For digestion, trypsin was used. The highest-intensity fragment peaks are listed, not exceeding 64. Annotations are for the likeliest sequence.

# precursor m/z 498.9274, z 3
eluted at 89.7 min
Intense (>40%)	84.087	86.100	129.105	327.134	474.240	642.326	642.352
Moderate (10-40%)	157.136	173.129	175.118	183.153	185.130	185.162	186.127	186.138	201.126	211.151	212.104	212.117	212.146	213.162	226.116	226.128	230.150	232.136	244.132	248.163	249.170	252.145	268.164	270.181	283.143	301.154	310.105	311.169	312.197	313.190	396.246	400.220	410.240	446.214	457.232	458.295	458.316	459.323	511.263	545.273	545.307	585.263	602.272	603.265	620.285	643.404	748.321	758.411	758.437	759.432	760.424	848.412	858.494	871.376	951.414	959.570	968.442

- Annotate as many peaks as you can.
  y1 +R: 175.118
y2 +G: 232.136
y4 +NQ: 474.240
y5 +A: 545.273
y6 +P: 642.326
y9 +PND: 968.442
b3 +GSV: 244.132
y9-NH3: 951.414
b3-H2O: 226.116
b5-H2O: 410.240
int. AVP: 268.164
int. VPN: 311.169

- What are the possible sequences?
  GSVIAVPNDPANQGR
Est. probability: 0.99

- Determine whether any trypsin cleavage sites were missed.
  Zero missed sites.

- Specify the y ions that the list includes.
  y1, y2, y4, y5, y6 and y9.

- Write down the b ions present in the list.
  b3.